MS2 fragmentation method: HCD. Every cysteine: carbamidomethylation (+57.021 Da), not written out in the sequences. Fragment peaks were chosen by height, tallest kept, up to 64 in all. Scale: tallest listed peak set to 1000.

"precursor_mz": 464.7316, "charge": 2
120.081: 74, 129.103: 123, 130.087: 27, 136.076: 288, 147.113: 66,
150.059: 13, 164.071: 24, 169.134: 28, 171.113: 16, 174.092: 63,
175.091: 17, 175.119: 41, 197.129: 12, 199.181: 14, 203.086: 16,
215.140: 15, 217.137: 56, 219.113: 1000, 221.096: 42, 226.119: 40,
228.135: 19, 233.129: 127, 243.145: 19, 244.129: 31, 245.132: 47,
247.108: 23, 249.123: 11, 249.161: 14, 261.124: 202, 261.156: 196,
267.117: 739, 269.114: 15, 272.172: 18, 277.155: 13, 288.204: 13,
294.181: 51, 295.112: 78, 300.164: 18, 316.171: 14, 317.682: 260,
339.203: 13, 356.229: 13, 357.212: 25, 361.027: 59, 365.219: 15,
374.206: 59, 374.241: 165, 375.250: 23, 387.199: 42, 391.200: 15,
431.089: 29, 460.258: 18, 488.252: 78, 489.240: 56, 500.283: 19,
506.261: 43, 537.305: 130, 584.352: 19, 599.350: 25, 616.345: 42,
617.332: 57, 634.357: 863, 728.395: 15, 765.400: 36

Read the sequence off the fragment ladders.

The precursor ion (m/z 464.7316, charge 2+) has a neutral mass of 927.449 Da.

y series, reading in from the C-terminus, initial value water plus a proton (19.018):
y1 147.113: +128.095 = K
y2 261.156: +114.043 = N
y3 374.241: +113.085 = L/I
y4 537.305: +163.064 = Y
y5 634.357: +97.052 = P
y6 765.400: +131.043 = M
Final y -> MH+: 163.06 = Y

Answer: the peptide is YMPYLNK, with calculated mass 927.452 Da. Caveat: nothing in these steps tells L from I.

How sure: very strong, 99%
Assignments:
129.103  y1-H2O
130.087  y1-NH3
136.076  Imm-Y
147.113  y1
228.135  int(LN)
233.129  int(PY-CO)
243.145  y2-H2O
244.129  y2-NH3
249.161  int(YL-CO)
261.124  int(PY)
261.156  y2
267.117  a2
277.155  int(YL)
295.112  b2
317.682  y5 2+
356.229  y3-H2O
357.212  y3-NH3
374.206  int(PYL)
374.241  y3
391.200  int(YLN)
488.252  int(PYLN)
537.305  y4
617.332  y5-NH3
634.357  y5
765.400  y6